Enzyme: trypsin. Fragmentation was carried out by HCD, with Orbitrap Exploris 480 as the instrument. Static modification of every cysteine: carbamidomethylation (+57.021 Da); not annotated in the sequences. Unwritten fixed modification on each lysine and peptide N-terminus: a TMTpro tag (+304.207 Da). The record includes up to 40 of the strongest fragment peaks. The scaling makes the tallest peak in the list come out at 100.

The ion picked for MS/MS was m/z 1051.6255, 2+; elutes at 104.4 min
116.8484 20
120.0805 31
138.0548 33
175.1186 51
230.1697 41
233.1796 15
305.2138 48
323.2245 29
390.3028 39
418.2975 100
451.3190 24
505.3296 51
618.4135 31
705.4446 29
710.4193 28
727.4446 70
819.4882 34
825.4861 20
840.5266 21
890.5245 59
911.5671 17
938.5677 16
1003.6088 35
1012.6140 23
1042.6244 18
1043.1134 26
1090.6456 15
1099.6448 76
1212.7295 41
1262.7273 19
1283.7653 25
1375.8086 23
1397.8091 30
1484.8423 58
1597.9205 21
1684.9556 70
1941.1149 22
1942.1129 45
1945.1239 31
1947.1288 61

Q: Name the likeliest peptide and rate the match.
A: LSLSNAISTALPLTQLR
Match probability: 0.99

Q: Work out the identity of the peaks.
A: {"y(1)": 175.1186, "intact tag": 305.2138, "a(1)": 390.3028, "b(1)": 418.2975, "b(2)": 505.3296, "b(3)": 618.4135, "b(4)": 705.4446, "y(6)-17": 710.4193, "y(6)": 727.4446, "b(5)": 819.4882, "y(7)": 840.5266, "b(6)": 890.5245, "y(8)": 911.5671, "b(7)": 1003.6088, "y(9)": 1012.6140, "parent-18(2+)": 1042.6244, "parent-17(2+)": 1043.1134, "b(8)": 1090.6456, "y(10)": 1099.6448, "y(11)": 1212.7295, "b(10)": 1262.7273, "y(12)": 1283.7653, "b(11)": 1375.8086, "y(13)": 1397.8091, "y(14)": 1484.8423, "y(15)": 1597.9205, "y(16)": 1684.9556}

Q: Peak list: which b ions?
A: b1, b2, b3, b4, b5, b6, b7, b8, b10 and b11.

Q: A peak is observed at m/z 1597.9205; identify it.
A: The m/z 1597.9205 peak is y(15), meaning the last 15 residues (LSNAISTALPLTQLR), charge 1+.

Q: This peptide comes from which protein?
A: Cytoplasmic dynein 1 heavy chain 1 (DYNC1H1, Q14204), residues 4575 to 4591.

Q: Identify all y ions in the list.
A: y1, y6, y7, y8, y9, y10, y11, y12, y13, y14, y15 and y16.